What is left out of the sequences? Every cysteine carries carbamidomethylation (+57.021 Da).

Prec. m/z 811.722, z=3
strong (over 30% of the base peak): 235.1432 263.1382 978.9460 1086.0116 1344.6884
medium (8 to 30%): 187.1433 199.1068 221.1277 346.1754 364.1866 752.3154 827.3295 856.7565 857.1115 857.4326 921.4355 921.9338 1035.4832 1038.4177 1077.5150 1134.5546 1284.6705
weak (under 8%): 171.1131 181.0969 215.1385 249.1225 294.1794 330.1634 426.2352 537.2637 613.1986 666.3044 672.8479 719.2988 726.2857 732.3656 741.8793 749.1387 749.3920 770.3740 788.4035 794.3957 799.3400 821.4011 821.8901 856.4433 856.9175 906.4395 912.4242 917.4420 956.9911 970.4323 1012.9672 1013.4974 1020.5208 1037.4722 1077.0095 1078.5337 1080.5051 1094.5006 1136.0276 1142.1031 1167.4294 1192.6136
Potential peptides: {"YVTLDEACHPLGPWKENFEK": 0.99}
PTMs: only the fixed ones; Elemental formula: C111H161N27O33S; Calculated mass: 2432.1471 Da; Intensity explained: 64%; Bond coverage: 12 of 19; From protein: Deltamethrin resistance protein prag01 domain-containing protein (100113951, A0A7M7J6L8); Protein positions: 32-51; Residues whose order the peaks leave open: Y1-V2, C8-H9, P10-L11, P13-W14, N17-K20
Fragment ions:
mz,ion
171.1131,internal LG
187.1433,internal TL-CO
215.1385,internal TL
235.1432,a2
263.1382,b2
330.1634,internal TLD
346.1754,b3-H2O
364.1866,b3
537.2637,y4
666.3044,y5
672.8479,y11²⁺
732.3656,y12-H2O²⁺
794.3957,y6
821.4011,y13²⁺
856.9175,y14²⁺
912.4242,y15-H2O²⁺
921.4355,y15²⁺
921.9338,y15²⁺+i
970.4323,y16-NH3²⁺
978.9460,y16²⁺
1035.4832,y17²⁺
1077.0095,y18-H2O²⁺
1077.5150,y8
1086.0116,y18²⁺
1134.5546,y9
1344.6884,y11

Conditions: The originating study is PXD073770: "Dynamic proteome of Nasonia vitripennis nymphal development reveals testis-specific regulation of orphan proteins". Species sampled: Nasonia vitripennis. Peptides were produced with trypsin as the protease. Measurements were performed with Q Exactive HF as the instrument.